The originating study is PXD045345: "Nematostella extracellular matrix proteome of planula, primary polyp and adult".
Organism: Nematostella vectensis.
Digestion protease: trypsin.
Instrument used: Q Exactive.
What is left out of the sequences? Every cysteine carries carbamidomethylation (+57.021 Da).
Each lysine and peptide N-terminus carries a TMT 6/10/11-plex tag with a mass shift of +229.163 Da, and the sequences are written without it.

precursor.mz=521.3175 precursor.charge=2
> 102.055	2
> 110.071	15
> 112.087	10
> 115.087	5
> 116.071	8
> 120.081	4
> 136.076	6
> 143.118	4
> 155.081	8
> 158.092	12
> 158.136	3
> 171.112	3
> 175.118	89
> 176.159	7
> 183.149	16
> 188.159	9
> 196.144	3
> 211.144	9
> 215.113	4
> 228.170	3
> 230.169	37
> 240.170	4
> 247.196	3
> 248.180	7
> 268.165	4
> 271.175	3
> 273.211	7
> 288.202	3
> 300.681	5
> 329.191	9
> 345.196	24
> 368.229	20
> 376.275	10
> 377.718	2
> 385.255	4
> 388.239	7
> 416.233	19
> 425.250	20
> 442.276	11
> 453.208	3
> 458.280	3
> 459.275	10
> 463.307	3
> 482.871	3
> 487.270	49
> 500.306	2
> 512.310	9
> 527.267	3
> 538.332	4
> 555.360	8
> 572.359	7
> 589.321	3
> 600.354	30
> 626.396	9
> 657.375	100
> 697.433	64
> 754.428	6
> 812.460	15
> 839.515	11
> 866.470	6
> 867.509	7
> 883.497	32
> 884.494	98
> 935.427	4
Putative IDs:
1. DAALGPIR	0.99
Modified residues: only the fixed ones
Formula: C43[13C]4H81N12[15N]O13
Calculated monoisotopic mass: 1040.6181 Da
Precursor error: +2.2 ppm
Cleavages seen: 7 of 7
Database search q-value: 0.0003
Protein: Spastin (v1g144095, A7T395)
Residues the ladder does not order: none
Peak assignments:
> 102.055	2 unknown
> 110.071	15 unknown
> 112.087	10 immonium R-NH3
> 115.087	5 unknown
> 116.071	8 unknown
> 120.081	4 unknown
> 136.076	6 unknown
> 143.118	4 int LG-CO
> 155.081	8 int GP
> 158.092	12 y1-NH3
> 158.136	3 unknown
> 171.112	3 int LG
> 175.118	89 y1
> 176.159	7 unknown
> 183.149	16 int PI-CO
> 188.159	9 unknown
> 196.144	3 unknown
> 211.144	9 int PI
> 215.113	4 unknown
> 228.170	3 unknown
> 230.169	37 cleaved tag
> 240.170	4 unknown
> 247.196	3 unknown
> 248.180	7 unknown
> 268.165	4 int LGP
> 271.175	3 y2-NH3
> 273.211	7 unknown
> 288.202	3 y2
> 300.681	5 unknown
> 329.191	9 unknown
> 345.196	24 b1
> 368.229	20 y3-NH3
> 376.275	10 unknown
> 377.718	2 unknown
> 385.255	4 y3
> 388.239	7 a2
> 416.233	19 b2
> 425.250	20 y4-NH3
> 442.276	11 y4
> 453.208	3 unknown
> 458.280	3 unknown
> 459.275	10 a3
> 463.307	3 unknown
> 482.871	3 unknown
> 487.270	49 b3
> 500.306	2 unknown
> 512.310	9 prec-H2O^2+
> 527.267	3 unknown
> 538.332	4 y5-NH3
> 555.360	8 y5
> 572.359	7 a4
> 589.321	3 unknown
> 600.354	30 b4
> 626.396	9 y6
> 657.375	100 b5
> 697.433	64 y7
> 754.428	6 b6
> 812.460	15 unknown
> 839.515	11 a7
> 866.470	6 unknown
> 867.509	7 b7
> 883.497	32 unknown
> 884.494	98 unknown
> 935.427	4 unknown